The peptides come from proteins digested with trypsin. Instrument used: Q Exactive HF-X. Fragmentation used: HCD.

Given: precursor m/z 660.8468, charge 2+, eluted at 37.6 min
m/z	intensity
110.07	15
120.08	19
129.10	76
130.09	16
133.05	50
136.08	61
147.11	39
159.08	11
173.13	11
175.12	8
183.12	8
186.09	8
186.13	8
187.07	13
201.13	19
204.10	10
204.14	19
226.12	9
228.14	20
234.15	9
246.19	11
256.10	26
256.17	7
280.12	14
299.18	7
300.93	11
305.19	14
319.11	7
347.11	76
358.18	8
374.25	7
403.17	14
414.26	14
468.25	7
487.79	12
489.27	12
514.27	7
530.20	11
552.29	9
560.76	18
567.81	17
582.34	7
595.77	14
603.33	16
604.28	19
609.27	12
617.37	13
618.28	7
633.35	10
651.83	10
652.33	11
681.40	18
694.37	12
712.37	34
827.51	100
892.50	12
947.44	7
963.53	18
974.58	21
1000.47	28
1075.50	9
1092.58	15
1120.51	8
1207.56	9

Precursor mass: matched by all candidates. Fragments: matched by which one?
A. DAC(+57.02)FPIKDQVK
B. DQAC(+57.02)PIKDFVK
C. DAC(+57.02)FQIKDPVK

DAC(+57.02)FPIKDQVK (A).

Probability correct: 99%
Annotation:
imm(F) 120.08
y(1)-H2O 129.10
y(1)-NH3 130.09
imm(C(cam)) 133.05
y(1) 147.11
a(2) 159.08
b(2) 187.07
y(2) 246.19
a(3) 319.11
b(3) 347.11
y(3) 374.25
y(7)^2+ 414.26
y(8)^2+ 487.79
y(4) 489.27
y(9)^2+ 567.81
PIKDQ internal 582.34
y(10)^2+ 603.33
y(5) 617.37
prec-NH3^2+ 652.33
PIKDQV internal 681.40
y(7) 827.51
b(8) 947.44
y(8) 974.58
b(9) 1075.50